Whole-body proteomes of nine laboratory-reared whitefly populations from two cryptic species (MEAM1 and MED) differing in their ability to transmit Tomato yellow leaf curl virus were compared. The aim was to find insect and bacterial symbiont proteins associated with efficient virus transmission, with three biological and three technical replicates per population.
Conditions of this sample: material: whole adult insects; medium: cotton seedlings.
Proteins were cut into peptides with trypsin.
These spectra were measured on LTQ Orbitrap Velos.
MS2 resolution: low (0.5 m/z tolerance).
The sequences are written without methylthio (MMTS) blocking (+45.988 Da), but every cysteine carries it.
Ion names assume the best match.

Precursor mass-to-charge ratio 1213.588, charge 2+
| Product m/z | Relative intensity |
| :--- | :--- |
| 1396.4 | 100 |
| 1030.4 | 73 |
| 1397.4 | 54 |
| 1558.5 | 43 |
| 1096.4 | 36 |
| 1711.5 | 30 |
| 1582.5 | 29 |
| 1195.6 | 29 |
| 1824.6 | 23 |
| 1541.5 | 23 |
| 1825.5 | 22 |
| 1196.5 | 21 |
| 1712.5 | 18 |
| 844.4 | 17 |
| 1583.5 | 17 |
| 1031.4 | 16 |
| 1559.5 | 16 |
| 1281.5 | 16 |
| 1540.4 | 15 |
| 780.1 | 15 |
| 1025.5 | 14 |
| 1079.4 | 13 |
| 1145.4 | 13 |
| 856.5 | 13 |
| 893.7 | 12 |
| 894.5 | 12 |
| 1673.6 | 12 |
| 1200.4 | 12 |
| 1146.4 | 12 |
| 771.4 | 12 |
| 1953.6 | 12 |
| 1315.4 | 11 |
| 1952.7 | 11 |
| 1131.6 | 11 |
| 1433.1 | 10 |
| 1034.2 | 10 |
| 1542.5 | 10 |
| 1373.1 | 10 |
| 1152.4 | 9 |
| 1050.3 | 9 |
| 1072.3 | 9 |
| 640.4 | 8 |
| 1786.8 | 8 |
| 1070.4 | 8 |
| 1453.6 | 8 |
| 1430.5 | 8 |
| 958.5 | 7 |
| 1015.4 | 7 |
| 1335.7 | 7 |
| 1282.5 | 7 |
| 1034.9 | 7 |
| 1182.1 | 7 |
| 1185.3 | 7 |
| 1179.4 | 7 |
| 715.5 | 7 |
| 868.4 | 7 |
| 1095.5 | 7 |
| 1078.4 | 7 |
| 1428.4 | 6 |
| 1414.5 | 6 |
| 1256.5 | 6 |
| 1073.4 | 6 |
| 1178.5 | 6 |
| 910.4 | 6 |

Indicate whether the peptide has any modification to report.
Nope.

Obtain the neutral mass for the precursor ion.
2425.161 Da = 2 × (m/z − 1.00728).

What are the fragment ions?
844.4: y7
868.4: b7
893.7: y15++
958.5: y16++
1030.4: y9
1031.4: y9 13C
1050.3: y18++
1145.4: y10
1152.4: b9
1256.5: y11-H2O
1281.5: b10
1282.5: b10 13C
1396.4: b11
1397.4: b11 13C
1430.5: y12
1453.6: b12
1541.5: y13-NH3
1542.5: y13-NH3 13C
1558.5: y13
1559.5: y13 13C
1582.5: b13
1583.5: b13 13C
1673.6: y14
1711.5: b14
1712.5: b14 13C
1786.8: y15
1824.6: b15
1825.5: b15 13C
1952.7: b16
1953.6: b16 13C

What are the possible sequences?
1. YYALELDQREDGEEIQDVLK | 0.99

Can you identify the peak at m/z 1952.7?
The peak at m/z 1952.7 belongs to b16, i.e. the first 16 residues (YYALELDQREDGEEIQ), charge 1+.